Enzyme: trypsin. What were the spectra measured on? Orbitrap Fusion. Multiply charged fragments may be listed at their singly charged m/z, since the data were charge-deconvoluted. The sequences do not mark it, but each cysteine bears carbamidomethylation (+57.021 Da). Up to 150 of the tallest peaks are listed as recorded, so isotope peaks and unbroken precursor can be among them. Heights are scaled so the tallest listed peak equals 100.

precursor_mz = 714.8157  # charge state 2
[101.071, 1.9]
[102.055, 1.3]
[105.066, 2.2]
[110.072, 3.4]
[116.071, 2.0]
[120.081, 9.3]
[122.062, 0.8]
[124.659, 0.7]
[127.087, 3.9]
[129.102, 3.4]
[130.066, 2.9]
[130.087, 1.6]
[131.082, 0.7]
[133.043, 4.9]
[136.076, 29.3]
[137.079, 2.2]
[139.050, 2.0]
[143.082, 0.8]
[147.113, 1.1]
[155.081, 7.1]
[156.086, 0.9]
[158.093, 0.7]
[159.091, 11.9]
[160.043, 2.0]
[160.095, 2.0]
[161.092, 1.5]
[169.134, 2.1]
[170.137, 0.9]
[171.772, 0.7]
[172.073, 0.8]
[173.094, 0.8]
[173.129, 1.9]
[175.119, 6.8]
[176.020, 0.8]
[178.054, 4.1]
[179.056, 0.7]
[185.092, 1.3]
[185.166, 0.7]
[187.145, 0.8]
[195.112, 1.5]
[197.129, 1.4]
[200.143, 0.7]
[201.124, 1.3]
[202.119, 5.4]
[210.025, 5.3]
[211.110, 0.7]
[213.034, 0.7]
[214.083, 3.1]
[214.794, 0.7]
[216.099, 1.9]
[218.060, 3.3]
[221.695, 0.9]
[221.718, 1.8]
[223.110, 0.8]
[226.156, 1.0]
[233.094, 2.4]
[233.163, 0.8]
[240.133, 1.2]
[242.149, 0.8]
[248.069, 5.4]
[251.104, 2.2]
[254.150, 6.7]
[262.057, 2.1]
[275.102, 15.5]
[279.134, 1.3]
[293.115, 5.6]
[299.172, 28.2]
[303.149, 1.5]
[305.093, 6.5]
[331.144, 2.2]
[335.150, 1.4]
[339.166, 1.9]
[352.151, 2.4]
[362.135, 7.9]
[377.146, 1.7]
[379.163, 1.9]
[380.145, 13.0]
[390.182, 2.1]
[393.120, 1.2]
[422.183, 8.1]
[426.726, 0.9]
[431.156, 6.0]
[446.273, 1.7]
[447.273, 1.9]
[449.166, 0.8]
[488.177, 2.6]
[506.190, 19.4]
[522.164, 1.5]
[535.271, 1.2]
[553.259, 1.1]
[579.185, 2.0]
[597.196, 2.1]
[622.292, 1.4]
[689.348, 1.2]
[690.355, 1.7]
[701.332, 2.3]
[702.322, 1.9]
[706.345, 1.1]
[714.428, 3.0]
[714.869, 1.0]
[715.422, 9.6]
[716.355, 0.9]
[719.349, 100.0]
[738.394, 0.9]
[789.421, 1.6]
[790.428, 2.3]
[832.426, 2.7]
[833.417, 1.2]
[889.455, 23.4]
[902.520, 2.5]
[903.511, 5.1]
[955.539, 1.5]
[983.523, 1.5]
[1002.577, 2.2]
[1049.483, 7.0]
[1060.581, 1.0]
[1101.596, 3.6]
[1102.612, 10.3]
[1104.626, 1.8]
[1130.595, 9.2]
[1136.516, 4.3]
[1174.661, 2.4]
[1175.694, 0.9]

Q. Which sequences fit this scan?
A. (ac)-SYSCGLPSLSCR 99%

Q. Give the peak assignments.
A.
175.119 y1
335.150 y2
422.183 y3
622.292 y5
719.349 y6
832.426 y7
889.455 y8
1049.483 y9
1136.516 y10
293.115 b2
380.145 b3
597.196 b5
158.093 y1-NH3
702.322 y6-NH3
275.102 b2-H2O
362.135 b3-H2O
522.164 b4-H2O
579.185 b5-H2O
102.055 a1
352.151 a3
173.129 SL-CO internal
185.092 PS internal
201.124 SL internal
218.060 CG internal
233.094 YS-H2O internal
248.069 SC internal
251.104 YS internal
305.093 SCG internal
331.144 CGL internal
133.043 C(cam) immonium
136.076 Y immonium
137.079 Y immonium 13C

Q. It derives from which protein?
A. Keratin, type I cuticular Ha3-I (KRT33A, O76009), residues 2 to 13.